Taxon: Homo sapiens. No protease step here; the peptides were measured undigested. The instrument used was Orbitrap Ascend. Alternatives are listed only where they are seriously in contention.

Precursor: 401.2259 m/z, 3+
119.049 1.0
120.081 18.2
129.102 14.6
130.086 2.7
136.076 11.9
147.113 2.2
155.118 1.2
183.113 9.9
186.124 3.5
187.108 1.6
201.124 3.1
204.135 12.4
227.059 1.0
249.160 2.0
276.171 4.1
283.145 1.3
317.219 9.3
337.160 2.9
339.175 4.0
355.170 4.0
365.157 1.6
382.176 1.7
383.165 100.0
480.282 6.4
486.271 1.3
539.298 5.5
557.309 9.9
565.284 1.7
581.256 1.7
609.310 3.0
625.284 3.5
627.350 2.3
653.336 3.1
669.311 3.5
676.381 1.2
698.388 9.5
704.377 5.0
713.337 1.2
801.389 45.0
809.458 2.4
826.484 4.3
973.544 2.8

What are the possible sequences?
EVFKAFYLGK
Confidence: 99%

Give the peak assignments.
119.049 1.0 ?
120.081 18.2 imm(F)
129.102 14.6 y1-18
130.086 2.7 y1-17
136.076 11.9 imm(Y)
147.113 2.2 y1
155.118 1.2 ?
183.113 9.9 ?
186.124 3.5 y2-18
187.108 1.6 y2-17
201.124 3.1 a2
204.135 12.4 y2
227.059 1.0 ?
249.160 2.0 ?
276.171 4.1 ?
283.145 1.3 ?
317.219 9.3 y3
337.160 2.9 ?
339.175 4.0 ?
355.170 4.0 ?
365.157 1.6 ?
382.176 1.7 internal AFY
383.165 100.0 ?
480.282 6.4 y4
486.271 1.3 b4-18
539.298 5.5 ?
557.309 9.9 b5-18
565.284 1.7 ?
581.256 1.7 ?
609.310 3.0 ?
625.284 3.5 ?
627.350 2.3 y5
653.336 3.1 ?
669.311 3.5 ?
676.381 1.2 ?
698.388 9.5 y6
704.377 5.0 b6-18
713.337 1.2 ?
801.389 45.0 ?
809.458 2.4 y7-17
826.484 4.3 y7
973.544 2.8 y8

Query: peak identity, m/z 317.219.
m/z 317.219 is y3: the last 3 residues (LGK), charge 1+.